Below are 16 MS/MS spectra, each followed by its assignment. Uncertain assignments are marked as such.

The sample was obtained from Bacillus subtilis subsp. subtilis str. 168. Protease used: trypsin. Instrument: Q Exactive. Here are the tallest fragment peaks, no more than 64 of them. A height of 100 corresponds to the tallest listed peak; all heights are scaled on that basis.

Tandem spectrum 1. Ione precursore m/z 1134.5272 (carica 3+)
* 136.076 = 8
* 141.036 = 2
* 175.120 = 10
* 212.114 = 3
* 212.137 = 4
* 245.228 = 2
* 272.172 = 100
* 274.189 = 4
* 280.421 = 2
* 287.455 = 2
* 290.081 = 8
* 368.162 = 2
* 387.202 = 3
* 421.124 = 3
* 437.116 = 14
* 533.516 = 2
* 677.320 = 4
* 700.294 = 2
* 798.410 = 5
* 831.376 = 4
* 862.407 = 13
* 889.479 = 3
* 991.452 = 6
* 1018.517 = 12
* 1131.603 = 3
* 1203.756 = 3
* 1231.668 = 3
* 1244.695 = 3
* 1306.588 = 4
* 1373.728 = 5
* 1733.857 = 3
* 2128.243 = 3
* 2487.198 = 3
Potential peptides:
* GGSDTSAAALGAAVDAEYIDIFTDVEGVM[+15.9949]TADPR - low
Neutral mass: 3400.560 Da
Fragment assignments:
- 136.08: imm(Y)
- 175.12: y1
- 272.17: y2
- 387.20: y3
- 700.29: b9-H2O
- 798.41: y8-CH4SO
- 831.38: b10
- 862.41: y8
- 991.45: y9
- 1306.59: y12

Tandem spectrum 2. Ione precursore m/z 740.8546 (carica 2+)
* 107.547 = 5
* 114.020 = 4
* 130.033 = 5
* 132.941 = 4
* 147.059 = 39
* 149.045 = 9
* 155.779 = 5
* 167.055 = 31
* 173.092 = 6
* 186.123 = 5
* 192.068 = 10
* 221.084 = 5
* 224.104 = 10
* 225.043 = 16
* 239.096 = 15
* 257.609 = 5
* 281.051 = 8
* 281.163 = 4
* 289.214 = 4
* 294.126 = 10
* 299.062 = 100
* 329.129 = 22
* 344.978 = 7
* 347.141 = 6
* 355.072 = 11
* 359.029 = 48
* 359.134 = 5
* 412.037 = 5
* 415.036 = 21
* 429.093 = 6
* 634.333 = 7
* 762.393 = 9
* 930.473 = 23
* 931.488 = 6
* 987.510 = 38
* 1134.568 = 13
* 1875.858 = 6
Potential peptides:
* ATC[+71.0371]FGPAGATGVMAR - fairly high
Neutral mass: 1479.695 Da
Fragment assignments:
- 173.09: b2
- 329.13: b3-H2O
- 347.14: b3
- 634.33: y6
- 762.39: y8
- 930.47: y10
- 987.51: y11
- 1134.57: y12

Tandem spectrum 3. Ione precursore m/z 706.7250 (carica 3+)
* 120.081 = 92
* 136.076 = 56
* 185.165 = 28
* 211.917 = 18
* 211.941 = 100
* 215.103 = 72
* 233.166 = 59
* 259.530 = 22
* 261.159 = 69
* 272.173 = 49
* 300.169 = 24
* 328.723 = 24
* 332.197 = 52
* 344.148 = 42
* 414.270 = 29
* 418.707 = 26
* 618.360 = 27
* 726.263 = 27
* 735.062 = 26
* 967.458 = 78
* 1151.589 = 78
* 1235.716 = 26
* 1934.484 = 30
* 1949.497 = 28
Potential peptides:
* VDELWIQPSSSLLHVPVAK - low
Neutral mass: 2117.153 Da
Fragment assignments:
- 215.10: b2
- 344.15: b3
- 414.27: y4

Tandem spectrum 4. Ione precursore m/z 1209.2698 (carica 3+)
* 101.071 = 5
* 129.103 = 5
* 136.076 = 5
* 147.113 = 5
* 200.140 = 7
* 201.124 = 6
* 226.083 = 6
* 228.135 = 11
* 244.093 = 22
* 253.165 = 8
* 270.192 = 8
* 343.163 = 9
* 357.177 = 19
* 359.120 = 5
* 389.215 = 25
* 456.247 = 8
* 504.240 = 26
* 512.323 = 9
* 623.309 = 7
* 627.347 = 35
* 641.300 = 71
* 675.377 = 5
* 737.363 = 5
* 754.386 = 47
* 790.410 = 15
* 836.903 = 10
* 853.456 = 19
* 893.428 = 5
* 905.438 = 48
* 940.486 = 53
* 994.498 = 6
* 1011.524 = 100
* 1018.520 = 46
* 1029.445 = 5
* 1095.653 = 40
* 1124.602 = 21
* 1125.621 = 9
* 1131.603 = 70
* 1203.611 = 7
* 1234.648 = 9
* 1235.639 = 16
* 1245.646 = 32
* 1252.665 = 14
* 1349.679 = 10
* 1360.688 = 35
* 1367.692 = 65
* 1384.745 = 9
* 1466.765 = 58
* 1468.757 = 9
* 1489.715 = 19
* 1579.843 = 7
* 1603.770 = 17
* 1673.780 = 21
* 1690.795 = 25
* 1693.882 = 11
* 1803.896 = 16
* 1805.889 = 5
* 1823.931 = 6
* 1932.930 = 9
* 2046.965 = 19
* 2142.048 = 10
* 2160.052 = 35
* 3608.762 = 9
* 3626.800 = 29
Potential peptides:
* LRIEDYDLLNDENSIENIVDQIASVIHDNQK - high
Modified residues: none
Neutral mass: 3624.788 Da
Fragment assignments:
- 101.07: imm(Q)
- 129.10: y1-H2O
- 136.08: imm(Y)
- 147.11: y1
- 200.14: internal LN-CO
- 201.12: internal SI
- 226.08: internal EN-H2O
- 228.14: internal LN
- 244.09: internal EN
- 253.17: b2-NH3
- 270.19: b2
- 343.16: internal LND
- 357.18: internal IEN
- 359.12: internal NDE
- 389.22: y3
- 456.25: internal DLLN
- 504.24: y4
- 512.32: b4
- 627.35: b5
- 641.30: y5
- 737.36: y6-NH3
- 754.39: y6
- 790.41: b6
- 836.90: b14-H2O^2
- 853.46: y7
- 893.43: b15-H2O^2
- 905.44: b7
- 940.49: y8
- 994.50: y9-NH3
- 1011.52: y9
- 1018.52: b8
- 1124.60: y10
- 1131.60: b9
- 1234.65: y11-H2O
- 1235.64: y11-NH3
- 1245.65: b10
- 1252.67: y11
- 1349.68: y12-H2O
- 1360.69: b11
- 1367.69: y12
- 1466.77: y13
- 1489.72: b12
- 1579.84: y14
- 1603.77: b13
- 1673.78: b14-NH3
- 1690.80: b14
- 1693.88: y15
- 1803.90: b15
- 1805.89: y16-NH3
- 1932.93: b16
- 2046.97: b17
- 2142.05: b18-H2O
- 2160.05: b18

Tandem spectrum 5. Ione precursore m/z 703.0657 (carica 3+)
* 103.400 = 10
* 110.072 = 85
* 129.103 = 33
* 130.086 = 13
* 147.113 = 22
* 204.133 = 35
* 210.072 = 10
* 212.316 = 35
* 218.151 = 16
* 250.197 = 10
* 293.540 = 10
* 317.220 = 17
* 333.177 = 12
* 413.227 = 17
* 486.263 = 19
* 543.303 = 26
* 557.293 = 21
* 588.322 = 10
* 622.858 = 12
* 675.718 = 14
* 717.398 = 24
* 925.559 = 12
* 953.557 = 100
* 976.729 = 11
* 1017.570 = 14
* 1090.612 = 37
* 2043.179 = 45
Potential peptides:
* AANRVNITIHTAKPGM[+15.9949]VIGK - fairly high
Modified residues: oxidation on M16
Neutral mass: 2106.175 Da
Fragment assignments:
- 110.07: imm(H)
- 129.10: y1-H2O
- 130.09: y1-NH3
- 147.11: y1
- 204.13: y2
- 317.22: y3
- 413.23: b4
- 717.40: y7
- 925.56: a9
- 953.56: b9
- 1017.57: y10
- 1090.61: b10

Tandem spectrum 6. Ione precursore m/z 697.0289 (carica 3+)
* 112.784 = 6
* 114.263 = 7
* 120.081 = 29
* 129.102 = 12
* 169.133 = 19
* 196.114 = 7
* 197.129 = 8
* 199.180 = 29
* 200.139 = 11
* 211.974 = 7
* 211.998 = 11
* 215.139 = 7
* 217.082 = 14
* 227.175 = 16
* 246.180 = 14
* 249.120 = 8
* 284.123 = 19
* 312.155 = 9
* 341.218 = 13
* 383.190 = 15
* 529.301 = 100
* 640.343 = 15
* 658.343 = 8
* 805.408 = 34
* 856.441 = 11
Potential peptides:
* LLNIDADTLTDVFEPGEVK - fairly high
Modified residues: none
Neutral mass: 2088.065 Da
Fragment assignments:
- 120.08: imm(F)
- 129.10: y1-H2O
- 197.13: internal TL-H2O
- 199.18: a2
- 215.14: internal TL
- 217.08: internal DT
- 227.18: b2
- 246.18: y2
- 284.12: internal EPG
- 341.22: b3
- 383.19: internal PGEV
- 529.30: y5
- 658.34: y6
- 805.41: y7
- 856.44: b8

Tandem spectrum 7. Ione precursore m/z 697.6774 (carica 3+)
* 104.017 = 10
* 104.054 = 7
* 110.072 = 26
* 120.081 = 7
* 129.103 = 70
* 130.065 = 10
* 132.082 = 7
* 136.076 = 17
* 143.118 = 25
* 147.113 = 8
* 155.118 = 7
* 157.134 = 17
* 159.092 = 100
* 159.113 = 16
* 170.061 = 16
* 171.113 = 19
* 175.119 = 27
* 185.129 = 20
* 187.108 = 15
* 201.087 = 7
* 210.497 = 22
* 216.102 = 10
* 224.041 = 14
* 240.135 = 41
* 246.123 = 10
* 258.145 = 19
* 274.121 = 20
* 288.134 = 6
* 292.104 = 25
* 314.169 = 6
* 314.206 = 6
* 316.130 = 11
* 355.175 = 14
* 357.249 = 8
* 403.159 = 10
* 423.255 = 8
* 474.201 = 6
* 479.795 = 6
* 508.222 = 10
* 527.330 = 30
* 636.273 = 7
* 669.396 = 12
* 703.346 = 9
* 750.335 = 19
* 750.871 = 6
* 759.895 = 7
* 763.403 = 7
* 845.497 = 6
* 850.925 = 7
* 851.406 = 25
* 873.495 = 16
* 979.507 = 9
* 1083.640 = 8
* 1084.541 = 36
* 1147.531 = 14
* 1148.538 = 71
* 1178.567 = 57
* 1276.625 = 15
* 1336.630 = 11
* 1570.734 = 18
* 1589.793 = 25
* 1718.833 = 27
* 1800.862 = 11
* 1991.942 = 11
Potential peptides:
* VSWEAIEKPTSLNQGM[+15.9949]ER - high
Modified residues: oxidation on M16
Neutral mass: 2090.010 Da
Fragment assignments:
- 104.05: imm(M)
- 159.09: imm(W)
- 159.11: a2
- 175.12: y1
- 187.11: b2
- 355.18: b3-H2O
- 403.16: internal SWE
- 474.20: internal SWEA
- 508.22: y4
- 636.27: y5
- 703.35: y12^2
- 750.34: y6
- 750.87: y13-H2O^2
- 759.90: y13^2
- 850.93: y15-H2O^2
- 851.41: y15-NH3^2
- 1084.54: y10-CH4SO
- 1148.54: y10
- 1276.63: y11
- 1589.79: y14
- 1718.83: y15
- 1991.94: y17

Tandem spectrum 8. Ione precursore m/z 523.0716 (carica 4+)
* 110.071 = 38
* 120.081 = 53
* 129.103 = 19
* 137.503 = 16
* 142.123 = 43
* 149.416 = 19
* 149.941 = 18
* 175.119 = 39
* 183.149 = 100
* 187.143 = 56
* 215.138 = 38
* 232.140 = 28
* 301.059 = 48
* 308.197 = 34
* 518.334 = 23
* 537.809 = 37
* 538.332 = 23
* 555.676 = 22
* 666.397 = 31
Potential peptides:
* LTPIPPLLAVSALHQHLIR - fairly high
Modified residues: none
Neutral mass: 2088.257 Da
Fragment assignments:
- 110.07: imm(H)
- 175.12: y1
- 187.14: a2
- 215.14: b2
- 308.20: internal PIP
- 518.33: internal PIPPL
- 537.81: y9^2
- 555.68: y15^3
- 666.40: y5

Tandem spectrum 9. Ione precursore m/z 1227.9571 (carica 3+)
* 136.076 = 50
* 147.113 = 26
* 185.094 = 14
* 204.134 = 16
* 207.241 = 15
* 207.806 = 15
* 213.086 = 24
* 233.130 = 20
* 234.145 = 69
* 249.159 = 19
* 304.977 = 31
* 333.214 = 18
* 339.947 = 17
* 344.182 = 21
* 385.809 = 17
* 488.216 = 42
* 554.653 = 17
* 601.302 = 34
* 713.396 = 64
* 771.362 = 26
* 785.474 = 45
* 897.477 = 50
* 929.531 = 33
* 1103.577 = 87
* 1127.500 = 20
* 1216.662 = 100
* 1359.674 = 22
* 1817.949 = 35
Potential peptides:
* TLREVNPSPYMAYLETPDFQIIC[+71.0371]GSPELLVSK - fairly high
Neutral mass: 3680.849 Da
Fragment assignments:
- 136.08: imm(Y)
- 147.11: y1
- 185.09: internal PS
- 213.09: internal PD
- 234.15: y2
- 333.21: y3
- 344.18: internal LET
- 488.22: internal PDFQ
- 601.30: internal PDFQI
- 713.40: b6
- 785.47: y7
- 897.48: b8
- 929.53: y9
- 1103.58: y10
- 1216.66: y11
- 1359.67: b12

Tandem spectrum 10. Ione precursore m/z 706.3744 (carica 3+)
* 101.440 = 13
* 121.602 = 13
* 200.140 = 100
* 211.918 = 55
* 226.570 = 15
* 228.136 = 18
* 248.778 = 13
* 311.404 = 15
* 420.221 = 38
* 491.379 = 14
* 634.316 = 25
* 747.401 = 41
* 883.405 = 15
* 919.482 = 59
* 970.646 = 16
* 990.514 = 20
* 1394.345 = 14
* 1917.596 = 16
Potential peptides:
* NIEEGGSLTILATALVDTGSR - fairly high
Modified residues: none
Neutral mass: 2116.101 Da
Fragment assignments:
- 200.14: a2
- 228.14: b2
- 420.22: y4
- 634.32: y6
- 747.40: y7
- 883.41: b9-H2O
- 919.48: y9
- 990.51: y10

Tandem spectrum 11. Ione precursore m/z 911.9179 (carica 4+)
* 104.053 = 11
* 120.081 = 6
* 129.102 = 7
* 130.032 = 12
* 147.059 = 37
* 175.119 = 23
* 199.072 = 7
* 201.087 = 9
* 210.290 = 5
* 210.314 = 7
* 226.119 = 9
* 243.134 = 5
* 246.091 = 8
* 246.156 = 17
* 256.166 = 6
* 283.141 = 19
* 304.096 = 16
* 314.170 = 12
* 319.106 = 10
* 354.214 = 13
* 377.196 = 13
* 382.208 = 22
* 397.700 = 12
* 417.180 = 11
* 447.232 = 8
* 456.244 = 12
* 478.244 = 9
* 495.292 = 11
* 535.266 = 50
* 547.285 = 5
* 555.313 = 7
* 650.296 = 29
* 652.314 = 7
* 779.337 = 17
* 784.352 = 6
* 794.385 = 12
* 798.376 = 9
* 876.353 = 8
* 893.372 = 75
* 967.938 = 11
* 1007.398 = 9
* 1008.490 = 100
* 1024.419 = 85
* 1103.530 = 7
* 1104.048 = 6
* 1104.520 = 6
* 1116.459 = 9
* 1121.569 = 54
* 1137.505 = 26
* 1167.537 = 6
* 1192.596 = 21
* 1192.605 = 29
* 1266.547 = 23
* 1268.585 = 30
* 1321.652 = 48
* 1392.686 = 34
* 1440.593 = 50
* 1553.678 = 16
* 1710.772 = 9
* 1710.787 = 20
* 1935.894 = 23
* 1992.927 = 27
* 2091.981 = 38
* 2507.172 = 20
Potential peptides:
* RAGHTEAAVDLAEAC[+71.0371]GSPGAGVIC[+71.0371]EIMNEDGTMAR - fairly high
Neutral mass: 3643.642 Da
Fragment assignments:
- 104.05: imm(M)
- 175.12: y1
- 201.09: internal EA
- 226.12: internal PGA
- 243.13: internal EI
- 246.09: internal AC[+71.0371]
- 246.16: y2
- 283.14: internal PGAG
- 304.10: internal C[+71.0371]E
- 314.17: internal LAE
- 319.11: internal C[+71.0371]GS
- 377.20: y3
- 382.21: internal PGAGV
- 397.70: b8^2
- 417.18: internal IC[+71.0371]E
- 447.23: b9^2
- 478.24: y4
- 495.29: internal PGAGVI
- 535.27: y5
- 650.30: y6
- 652.31: b6
- 779.34: y7
- 794.39: b8
- 876.35: y8-NH3
- 893.37: y8
- 967.94: y18^2
- 1007.40: y9-NH3
- 1008.49: b10
- 1024.42: y9
- 1121.57: b11
- 1137.51: y10
- 1192.61: b12
- 1266.55: y11
- 1321.65: b13
- 1392.69: b14
- 1440.59: y12
- 1553.68: y13
- 1710.79: b17
- 1935.89: b20
- 1992.93: b21
- 2091.98: b22

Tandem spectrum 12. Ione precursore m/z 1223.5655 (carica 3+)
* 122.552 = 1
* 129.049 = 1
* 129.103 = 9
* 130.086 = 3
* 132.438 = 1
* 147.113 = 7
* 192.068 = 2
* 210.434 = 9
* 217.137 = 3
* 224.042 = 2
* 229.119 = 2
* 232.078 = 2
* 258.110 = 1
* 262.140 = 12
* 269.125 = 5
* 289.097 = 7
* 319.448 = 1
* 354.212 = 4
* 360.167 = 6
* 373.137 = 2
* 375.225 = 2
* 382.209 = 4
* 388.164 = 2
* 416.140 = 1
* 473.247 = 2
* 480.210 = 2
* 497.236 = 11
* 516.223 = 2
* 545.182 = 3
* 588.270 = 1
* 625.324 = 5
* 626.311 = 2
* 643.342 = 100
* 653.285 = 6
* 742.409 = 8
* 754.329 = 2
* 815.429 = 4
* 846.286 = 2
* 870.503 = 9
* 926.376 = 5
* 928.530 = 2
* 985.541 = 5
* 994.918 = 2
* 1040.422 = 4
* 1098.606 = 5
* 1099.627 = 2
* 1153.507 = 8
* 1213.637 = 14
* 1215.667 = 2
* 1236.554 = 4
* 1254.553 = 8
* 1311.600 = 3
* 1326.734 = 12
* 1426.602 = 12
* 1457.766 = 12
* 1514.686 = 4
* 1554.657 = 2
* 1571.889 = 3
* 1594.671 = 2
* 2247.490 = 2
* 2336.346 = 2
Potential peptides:
* C[+71.0371]GGVQHTGDNLTGDGAGDDEQIMIDLDKVPGNIDK - fairly high
Neutral mass: 3667.675 Da
Fragment assignments:
- 129.10: y1-H2O
- 130.09: y1-NH3
- 147.11: y1
- 229.12: internal ID
- 232.08: b2
- 258.11: internal EQ
- 262.14: y2
- 269.13: internal PGN
- 289.10: b3
- 360.17: a4
- 373.14: internal DEQ
- 375.23: y3
- 382.21: internal PGNI
- 388.16: b4
- 497.24: internal PGNID
- 516.22: b5
- 625.32: y6-H2O
- 626.31: y6-NH3
- 643.34: y6
- 653.29: b6
- 742.41: y7
- 754.33: b7
- 870.50: y8
- 926.38: b9
- 985.54: y9
- 1040.42: b10
- 1098.61: y10
- 1153.51: b11
- 1213.64: y11
- 1236.55: b12-H2O
- 1254.55: b12
- 1326.73: y12
- 1426.60: b14
- 1457.77: y13
- 1554.66: b16
- 1594.67: b17-NH3

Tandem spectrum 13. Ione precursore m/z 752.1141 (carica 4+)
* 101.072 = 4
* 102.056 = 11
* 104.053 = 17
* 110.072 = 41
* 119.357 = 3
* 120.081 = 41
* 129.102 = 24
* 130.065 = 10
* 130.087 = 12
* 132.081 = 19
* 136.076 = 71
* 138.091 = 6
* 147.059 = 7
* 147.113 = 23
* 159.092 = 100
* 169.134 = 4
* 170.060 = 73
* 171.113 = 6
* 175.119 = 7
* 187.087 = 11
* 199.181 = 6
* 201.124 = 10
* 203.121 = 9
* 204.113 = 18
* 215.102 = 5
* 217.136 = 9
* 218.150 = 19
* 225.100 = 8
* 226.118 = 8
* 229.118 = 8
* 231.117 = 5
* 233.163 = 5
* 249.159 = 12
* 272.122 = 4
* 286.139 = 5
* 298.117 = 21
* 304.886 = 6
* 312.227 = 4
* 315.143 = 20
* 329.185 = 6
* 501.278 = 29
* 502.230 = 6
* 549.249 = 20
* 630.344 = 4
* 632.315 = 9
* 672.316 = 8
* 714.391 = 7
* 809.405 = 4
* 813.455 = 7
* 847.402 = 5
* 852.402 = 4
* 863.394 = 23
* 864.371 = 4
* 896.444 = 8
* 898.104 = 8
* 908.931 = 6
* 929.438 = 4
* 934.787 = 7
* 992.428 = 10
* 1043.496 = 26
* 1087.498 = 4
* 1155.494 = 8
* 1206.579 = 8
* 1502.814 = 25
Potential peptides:
* WQYLNKEDLLMLDHYFSFISDEAK - fairly high
Modified residues: none
Neutral mass: 3004.427 Da
Fragment assignments:
- 101.07: imm(Q)
- 102.06: imm(E)
- 104.05: imm(M)
- 110.07: imm(H)
- 120.08: imm(F)
- 129.10: y1-H2O
- 130.09: y1-NH3
- 136.08: imm(Y)
- 147.11: y1
- 159.09: imm(W)
- 201.12: y2-NH3
- 218.15: y2
- 229.12: internal DL
- 298.12: b2-NH3
- 315.14: b2
- 329.19: y3-H2O
- 549.25: y5
- 672.32: y11^2
- 809.41: y7
- 896.44: y8
- 1043.50: y9
- 1206.58: y10

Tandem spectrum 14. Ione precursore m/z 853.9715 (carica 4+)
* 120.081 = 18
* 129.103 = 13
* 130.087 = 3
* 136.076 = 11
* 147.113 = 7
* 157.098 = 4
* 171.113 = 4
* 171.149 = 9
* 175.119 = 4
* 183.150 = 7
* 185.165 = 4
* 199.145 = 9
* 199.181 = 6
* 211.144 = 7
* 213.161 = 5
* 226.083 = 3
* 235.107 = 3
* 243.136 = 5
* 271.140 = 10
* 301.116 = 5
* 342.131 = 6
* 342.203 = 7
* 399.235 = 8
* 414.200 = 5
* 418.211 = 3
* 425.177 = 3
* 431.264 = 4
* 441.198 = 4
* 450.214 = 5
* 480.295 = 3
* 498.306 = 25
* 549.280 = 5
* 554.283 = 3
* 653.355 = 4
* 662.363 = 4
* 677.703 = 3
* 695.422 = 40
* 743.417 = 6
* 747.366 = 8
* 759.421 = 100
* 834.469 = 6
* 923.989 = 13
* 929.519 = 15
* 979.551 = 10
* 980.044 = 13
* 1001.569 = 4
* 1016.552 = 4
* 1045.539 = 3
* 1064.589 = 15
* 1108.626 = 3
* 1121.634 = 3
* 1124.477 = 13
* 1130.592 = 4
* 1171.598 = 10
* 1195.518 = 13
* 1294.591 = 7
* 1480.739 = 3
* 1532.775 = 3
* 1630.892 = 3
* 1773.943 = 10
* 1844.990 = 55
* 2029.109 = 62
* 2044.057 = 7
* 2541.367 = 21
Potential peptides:
* VGNKVPLIAVGSIHSADDALAVIENGIPLVAM[+15.9949]GR - fairly high
Modified residues: oxidation on M32
Neutral mass: 3411.857 Da
Fragment assignments:
- 129.10: a2
- 157.10: b2
- 171.11: internal AV
- 175.12: y1
- 183.15: internal PL-CO
- 185.17: internal VI-CO
- 211.14: internal PL
- 213.16: internal VI
- 243.14: internal IE
- 271.14: b3
- 301.12: internal ENG
- 342.20: internal VIE
- 399.24: b4
- 414.20: internal IENG
- 450.21: y4
- 480.30: b5-H2O
- 498.31: b5
- 549.28: y5
- 653.36: b20^3
- 662.36: y6
- 695.42: y7-CH4SO
- 759.42: y7
- 929.52: y9
- 979.55: b20^2
- 980.04: b20^2 M+1
- 1064.59: b22^2
- 1130.59: y22-H2O^2
- 1773.94: b18
- 1844.99: b19
- 2029.11: b21
- 2541.37: b26

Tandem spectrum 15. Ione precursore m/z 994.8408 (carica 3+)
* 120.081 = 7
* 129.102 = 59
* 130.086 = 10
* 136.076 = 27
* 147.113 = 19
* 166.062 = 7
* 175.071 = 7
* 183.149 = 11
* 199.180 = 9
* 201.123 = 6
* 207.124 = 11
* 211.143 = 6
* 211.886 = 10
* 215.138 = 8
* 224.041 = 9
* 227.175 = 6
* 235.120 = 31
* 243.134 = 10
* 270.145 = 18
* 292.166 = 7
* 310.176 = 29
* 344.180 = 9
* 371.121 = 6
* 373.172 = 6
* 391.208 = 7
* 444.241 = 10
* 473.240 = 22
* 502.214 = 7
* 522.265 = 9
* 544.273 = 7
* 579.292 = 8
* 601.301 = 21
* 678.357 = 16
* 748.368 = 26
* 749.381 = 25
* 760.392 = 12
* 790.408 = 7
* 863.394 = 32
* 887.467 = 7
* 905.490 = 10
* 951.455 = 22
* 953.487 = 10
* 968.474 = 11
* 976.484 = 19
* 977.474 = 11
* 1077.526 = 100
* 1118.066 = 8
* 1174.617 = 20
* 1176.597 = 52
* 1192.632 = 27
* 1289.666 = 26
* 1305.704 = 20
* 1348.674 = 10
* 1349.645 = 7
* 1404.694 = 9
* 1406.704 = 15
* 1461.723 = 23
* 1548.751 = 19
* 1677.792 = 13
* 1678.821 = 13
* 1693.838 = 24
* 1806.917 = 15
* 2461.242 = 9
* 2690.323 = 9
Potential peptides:
* SSLPHGVASDKLIESGDLVTLDFGAYYK - high
Modified residues: none
Neutral mass: 2981.501 Da
Fragment assignments:
- 120.08: imm(F)
- 129.10: y1-H2O
- 130.09: y1-NH3
- 136.08: imm(Y)
- 147.11: y1
- 175.07: b2
- 183.15: internal LP-CO
- 199.18: internal LI-CO
- 201.12: internal SL
- 207.12: internal PH-CO
- 211.14: internal LP
- 215.14: internal TL
- 227.18: internal LI
- 235.12: internal PH
- 243.13: internal IE
- 270.15: b3-H2O
- 292.17: y2-H2O
- 310.18: y2
- 373.17: internal VASD
- 391.21: internal PHGV
- 444.24: internal SDKL
- 473.24: y3
- 522.27: b5
- 544.27: y4
- 579.29: b6
- 601.30: y5
- 678.36: b7
- 748.37: y6
- 749.38: b8
- 863.39: y7
- 951.46: b10
- 953.49: b19^2
- 976.48: y8
- 1077.53: y9
- 1118.07: b22^2
- 1174.62: b12-H2O
- 1176.60: y10
- 1192.63: b12
- 1289.67: y11
- 1305.70: b13
- 1404.69: y12
- 1461.72: y13
- 1548.75: y14
- 1677.79: y15
- 1693.84: b17
- 1806.92: b18
- 2461.24: y23

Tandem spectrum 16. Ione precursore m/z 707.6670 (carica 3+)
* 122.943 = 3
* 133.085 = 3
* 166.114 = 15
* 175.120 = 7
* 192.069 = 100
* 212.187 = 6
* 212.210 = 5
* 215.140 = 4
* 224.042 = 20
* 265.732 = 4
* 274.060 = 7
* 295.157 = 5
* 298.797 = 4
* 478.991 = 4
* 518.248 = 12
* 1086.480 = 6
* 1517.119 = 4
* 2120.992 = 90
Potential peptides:
* DNEEIRTLDSIMDEERR - fairly high
Modified residues: none
Neutral mass: 2119.979 Da
Fragment assignments:
- 166.11: y2^2
- 175.12: y1
- 295.16: y4^2
- 518.25: y8^2
- 2120.99: p